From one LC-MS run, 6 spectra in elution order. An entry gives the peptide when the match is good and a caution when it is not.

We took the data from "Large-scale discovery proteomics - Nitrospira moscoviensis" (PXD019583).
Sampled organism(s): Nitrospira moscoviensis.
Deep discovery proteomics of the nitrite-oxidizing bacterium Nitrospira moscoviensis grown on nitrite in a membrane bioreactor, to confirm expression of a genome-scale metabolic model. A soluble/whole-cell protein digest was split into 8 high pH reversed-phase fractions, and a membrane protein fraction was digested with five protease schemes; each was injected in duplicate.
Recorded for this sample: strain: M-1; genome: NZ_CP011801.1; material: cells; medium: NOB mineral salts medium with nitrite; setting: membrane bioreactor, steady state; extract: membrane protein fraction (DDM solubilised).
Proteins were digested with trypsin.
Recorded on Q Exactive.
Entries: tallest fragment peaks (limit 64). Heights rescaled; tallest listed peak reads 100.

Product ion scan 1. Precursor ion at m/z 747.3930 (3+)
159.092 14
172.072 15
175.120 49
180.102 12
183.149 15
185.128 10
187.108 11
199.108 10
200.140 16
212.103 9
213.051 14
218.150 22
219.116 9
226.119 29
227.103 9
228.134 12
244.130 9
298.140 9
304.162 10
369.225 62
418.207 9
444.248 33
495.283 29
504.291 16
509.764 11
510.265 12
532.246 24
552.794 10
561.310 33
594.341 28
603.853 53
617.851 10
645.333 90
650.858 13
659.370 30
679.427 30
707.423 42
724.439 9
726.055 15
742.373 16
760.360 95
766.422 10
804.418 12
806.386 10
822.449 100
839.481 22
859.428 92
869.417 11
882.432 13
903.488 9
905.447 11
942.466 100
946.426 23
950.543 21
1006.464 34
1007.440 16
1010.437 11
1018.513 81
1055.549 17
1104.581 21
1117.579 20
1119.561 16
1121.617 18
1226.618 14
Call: [+27.9949]-ALRPQIDKGNIM[+15.9949]VDLNNER
Chance of being right: 85%
Fragment ions:
| m/z | ion |
|---|---|
| 175.12 | y1+ |
| 304.16 | y2+ |
| 418.21 | y3+ |
| 532.25 | y4+ |
| 645.33 | y5+ |
| 760.36 | y6+ |
| 859.43 | y7+ |
| 1006.46 | y8+ |
| 1119.56 | y9+ |
| 369.23 | b3+ |
| 594.34 | b5+ |
| 707.42 | b6+ |
| 822.45 | b7+ |
| 950.54 | b8+ |
| 504.29 | b9++ |
| 1121.62 | b10+ |
| 561.31 | b10++ |
| 617.85 | b11++ |
| 942.47 | y8-CH4SO+ |
| 1055.55 | y9-CH4SO+ |
| 1226.62 | y11-CH4SO+ |
| 495.28 | b9-H2O++ |
| 1104.58 | b10-NH3+ |
| 552.79 | b10-NH3++ |
| 185.13 | a2+ |
| 679.43 | a6+ |
| 726.06 | precursor-CH4SO+++ |
| 172.07 | GN internal |
| 200.14 | NI-CO internal |
| 226.12 | PQ internal |
| 228.13 | NI internal |
| 244.13 | DK internal |

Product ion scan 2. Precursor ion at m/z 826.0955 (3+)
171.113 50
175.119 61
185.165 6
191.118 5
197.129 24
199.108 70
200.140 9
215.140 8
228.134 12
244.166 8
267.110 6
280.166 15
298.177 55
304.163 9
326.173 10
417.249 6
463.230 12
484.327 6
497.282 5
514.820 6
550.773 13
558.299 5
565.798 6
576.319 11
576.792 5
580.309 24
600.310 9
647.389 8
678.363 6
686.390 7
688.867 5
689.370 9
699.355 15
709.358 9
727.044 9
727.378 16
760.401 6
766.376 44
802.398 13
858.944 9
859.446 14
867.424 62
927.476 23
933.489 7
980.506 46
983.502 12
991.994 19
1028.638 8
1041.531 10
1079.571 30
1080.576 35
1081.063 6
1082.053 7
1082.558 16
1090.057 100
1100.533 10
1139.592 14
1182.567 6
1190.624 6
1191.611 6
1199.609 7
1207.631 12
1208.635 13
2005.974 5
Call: unassigned

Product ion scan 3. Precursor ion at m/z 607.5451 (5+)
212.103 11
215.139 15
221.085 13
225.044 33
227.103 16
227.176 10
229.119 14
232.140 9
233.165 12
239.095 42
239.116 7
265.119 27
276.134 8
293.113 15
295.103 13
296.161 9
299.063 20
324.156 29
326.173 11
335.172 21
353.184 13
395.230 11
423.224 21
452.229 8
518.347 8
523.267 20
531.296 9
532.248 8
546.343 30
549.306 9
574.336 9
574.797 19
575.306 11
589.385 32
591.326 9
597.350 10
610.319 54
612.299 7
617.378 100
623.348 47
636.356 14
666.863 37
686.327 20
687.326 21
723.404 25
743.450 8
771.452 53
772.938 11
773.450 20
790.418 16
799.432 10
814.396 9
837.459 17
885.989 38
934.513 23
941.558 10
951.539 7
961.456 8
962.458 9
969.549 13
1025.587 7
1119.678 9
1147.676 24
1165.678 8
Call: RYLLAPGPTPVPPEVLLAMARPMIHHR isolated at M+1
Chance of being right: 99%
Fragment ions:
| m/z | ion |
|---|---|
| 790.42 | y6+ |
| 574.80 | y9++ |
| 610.32 | y10++ |
| 666.86 | y11++ |
| 723.40 | y12++ |
| 772.94 | y13++ |
| 837.46 | y14++ |
| 885.99 | y15++ |
| 934.51 | y16++ |
| 623.35 | y16+++ |
| 546.34 | b4+ |
| 617.38 | b5+ |
| 771.45 | b7+ |
| 969.55 | b9+ |
| 1165.68 | b11+ |
| 951.54 | b9-H2O+ |
| 574.34 | b11-H2O++ |
| 518.35 | a4+ |
| 589.39 | a5+ |
| 941.56 | a9+ |
| 227.10 | PE internal |
| 227.18 | LL internal |
| 229.12 | EV internal |
| 296.16 | PTP internal |
| 324.16 | PPE internal |
| 326.17 | PEV internal |
| 353.18 | PGPT internal |
| 395.23 | PTPV internal |
| 423.22 | VPPE internal |
| 549.31 | PGPTPV internal |

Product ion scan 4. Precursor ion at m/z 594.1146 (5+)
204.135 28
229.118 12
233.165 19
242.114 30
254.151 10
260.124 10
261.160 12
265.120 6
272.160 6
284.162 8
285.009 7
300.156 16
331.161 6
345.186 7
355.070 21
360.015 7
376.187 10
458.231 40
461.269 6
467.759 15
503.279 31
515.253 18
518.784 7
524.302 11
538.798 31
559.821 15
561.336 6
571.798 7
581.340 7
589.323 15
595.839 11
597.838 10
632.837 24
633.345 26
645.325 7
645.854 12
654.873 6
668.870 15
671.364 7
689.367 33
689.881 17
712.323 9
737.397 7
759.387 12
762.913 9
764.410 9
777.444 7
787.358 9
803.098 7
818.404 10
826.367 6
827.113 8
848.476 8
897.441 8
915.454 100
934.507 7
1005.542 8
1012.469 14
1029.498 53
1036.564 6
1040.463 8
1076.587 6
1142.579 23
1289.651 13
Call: DALSTAAGILREHIDIFINPEERAEGK isolated at M+1
Chance of being right: 90%
Fragment ions:
| m/z | ion |
|---|---|
| 204.14 | y2+ |
| 345.19 | y6++ |
| 818.40 | y7+ |
| 915.45 | y8+ |
| 458.23 | y8++ |
| 1029.50 | y9+ |
| 515.25 | y9++ |
| 1142.58 | y10+ |
| 571.80 | y10++ |
| 1289.65 | y11+ |
| 645.33 | y11++ |
| 759.39 | y13++ |
| 803.10 | y21+++ |
| 300.16 | b3+ |
| 897.44 | y8-H2O+ |
| 1012.47 | y9-NH3+ |
| 272.16 | a3+ |
| 229.12 | ID internal |
| 233.17 | IF-CO internal |
| 242.11 | STA-H2O internal |
| 260.12 | STA internal |
| 261.16 | IF internal |
| 331.16 | STAA internal |
| 376.19 | DIF internal |

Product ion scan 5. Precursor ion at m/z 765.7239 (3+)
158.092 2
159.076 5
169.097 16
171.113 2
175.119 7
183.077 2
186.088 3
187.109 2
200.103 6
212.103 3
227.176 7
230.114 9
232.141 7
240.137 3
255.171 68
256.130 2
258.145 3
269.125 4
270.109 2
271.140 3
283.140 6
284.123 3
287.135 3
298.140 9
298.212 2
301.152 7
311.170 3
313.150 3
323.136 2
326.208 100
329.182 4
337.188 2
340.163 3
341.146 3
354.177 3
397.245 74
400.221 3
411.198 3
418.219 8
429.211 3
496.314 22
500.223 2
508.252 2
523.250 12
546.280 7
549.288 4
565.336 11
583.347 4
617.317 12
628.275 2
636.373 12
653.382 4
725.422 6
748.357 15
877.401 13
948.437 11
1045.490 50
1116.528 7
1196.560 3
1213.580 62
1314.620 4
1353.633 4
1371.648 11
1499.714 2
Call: [+27.9949]-IIAAVSAAAQGTPAPAEMAQWGR
Chance of being right: 90%
Fragment ions:
| m/z | ion |
|---|---|
| 175.12 | y1+ |
| 232.14 | y2+ |
| 418.22 | y3+ |
| 546.28 | y4+ |
| 617.32 | y5+ |
| 748.36 | y6+ |
| 877.40 | y7+ |
| 948.44 | y8+ |
| 1045.49 | y9+ |
| 523.25 | y9++ |
| 1116.53 | y10+ |
| 1213.58 | y11+ |
| 1314.62 | y12+ |
| 1371.65 | y13+ |
| 1499.71 | y14+ |
| 255.17 | b2+ |
| 326.21 | b3+ |
| 397.25 | b4+ |
| 496.31 | b5+ |
| 583.35 | b6+ |
| 725.42 | b8+ |
| 158.09 | y1-NH3+ |
| 1196.56 | y11-NH3+ |
| 1353.63 | y13-H2O+ |
| 565.34 | b6-H2O+ |
| 636.37 | b7-H2O+ |
| 227.18 | a2+ |
| 298.21 | a3+ |
| 159.08 | SA internal |
| 169.10 | PA internal |
| 171.11 | AV internal |
| 186.09 | QG internal |
| 187.11 | VS internal |
| 200.10 | AQ internal |
| 212.10 | SAA-H2O internal |
| 230.11 | SAA internal |
| 240.14 | APA internal |
| 256.13 | GTP internal |
| 258.15 | AVS internal |
| 269.13 | QGT-H2O internal |
| 271.14 | AAQ internal |
| 287.14 | QGT internal |
| 298.14 | PAE internal |
| 301.15 | SAAA internal |
| 329.18 | AAVS internal |
| 337.19 | PAPA internal |
| 628.28 | PAEMAQ internal |

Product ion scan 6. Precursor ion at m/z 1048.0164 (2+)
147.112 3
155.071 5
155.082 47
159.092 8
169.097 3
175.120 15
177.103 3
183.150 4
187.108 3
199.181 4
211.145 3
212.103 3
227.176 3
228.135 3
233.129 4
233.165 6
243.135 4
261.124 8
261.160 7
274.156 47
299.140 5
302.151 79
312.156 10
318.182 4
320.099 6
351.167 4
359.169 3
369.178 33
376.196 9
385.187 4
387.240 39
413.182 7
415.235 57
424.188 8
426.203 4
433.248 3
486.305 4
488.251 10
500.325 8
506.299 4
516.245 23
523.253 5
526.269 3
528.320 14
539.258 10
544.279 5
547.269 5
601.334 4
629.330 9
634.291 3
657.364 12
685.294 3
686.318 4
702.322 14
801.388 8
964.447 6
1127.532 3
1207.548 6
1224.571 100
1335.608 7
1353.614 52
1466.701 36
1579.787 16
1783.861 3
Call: [+27.9949]-SVPGFLIEPYYVYYSNR
Chance of being right: 80%
Fragment ions:
| m/z | ion |
|---|---|
| 175.12 | y1+ |
| 376.20 | y3+ |
| 539.26 | y4+ |
| 702.32 | y5+ |
| 801.39 | y6+ |
| 964.45 | y7+ |
| 1224.57 | y9+ |
| 1353.61 | y10+ |
| 1466.70 | y11+ |
| 1579.79 | y12+ |
| 1783.86 | y14+ |
| 312.16 | b3+ |
| 369.18 | b4+ |
| 516.25 | b5+ |
| 629.33 | b6+ |
| 359.17 | y3-NH3+ |
| 685.29 | y5-NH3+ |
| 1207.55 | y9-NH3+ |
| 1335.61 | y10-H2O+ |
| 351.17 | b4-H2O+ |
| 187.11 | a2+ |
| 488.25 | a5+ |
| 601.33 | a6+ |
| 155.08 | PG internal |
| 199.18 | LI-CO internal |
| 227.18 | LI internal |
| 233.13 | PY-CO internal |
| 233.17 | FL-CO internal |
| 243.14 | IE internal |
| 261.12 | PY internal |
| 261.16 | FL internal |
| 302.15 | PGF internal |
| 318.18 | GFL internal |
| 415.24 | PGFL internal |
| 424.19 | PYY internal |
| 426.20 | YYV internal |
| 523.25 | PYYV internal |
| 528.32 | PGFLI internal |
| 657.36 | PGFLIE internal |
| 686.32 | PYYVY internal |